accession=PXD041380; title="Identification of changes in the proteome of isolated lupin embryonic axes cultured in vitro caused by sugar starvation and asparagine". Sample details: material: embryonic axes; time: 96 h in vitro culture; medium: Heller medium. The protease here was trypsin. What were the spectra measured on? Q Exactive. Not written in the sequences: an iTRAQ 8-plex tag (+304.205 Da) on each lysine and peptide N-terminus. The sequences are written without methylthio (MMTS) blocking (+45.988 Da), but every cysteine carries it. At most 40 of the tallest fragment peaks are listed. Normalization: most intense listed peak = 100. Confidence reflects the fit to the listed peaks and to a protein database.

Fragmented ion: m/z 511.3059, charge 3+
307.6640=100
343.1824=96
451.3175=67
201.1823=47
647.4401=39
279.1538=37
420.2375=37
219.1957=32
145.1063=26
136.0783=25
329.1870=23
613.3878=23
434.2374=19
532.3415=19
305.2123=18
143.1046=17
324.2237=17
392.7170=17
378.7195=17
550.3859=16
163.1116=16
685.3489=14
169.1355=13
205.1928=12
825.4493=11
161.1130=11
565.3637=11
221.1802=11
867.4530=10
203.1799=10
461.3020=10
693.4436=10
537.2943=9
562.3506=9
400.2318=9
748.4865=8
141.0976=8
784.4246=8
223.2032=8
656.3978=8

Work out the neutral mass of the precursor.
1530.896 Da, from (m/z − 1.00728) × 3.

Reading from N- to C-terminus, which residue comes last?
Lysine, K.

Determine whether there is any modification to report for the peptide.
Modifications to report: none.

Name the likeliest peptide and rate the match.
DHGAVTPVK, 99%

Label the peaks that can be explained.
y1+: 451.32
y2+: 550.39
y3+: 647.44
y3++: 324.22
y4+: 748.49
b1+: 420.24
b2++: 279.15
b3++: 307.66
b4++: 343.18
b5+: 784.42
b5++: 392.72
b6-H2O++: 434.24
whole tag: 305.21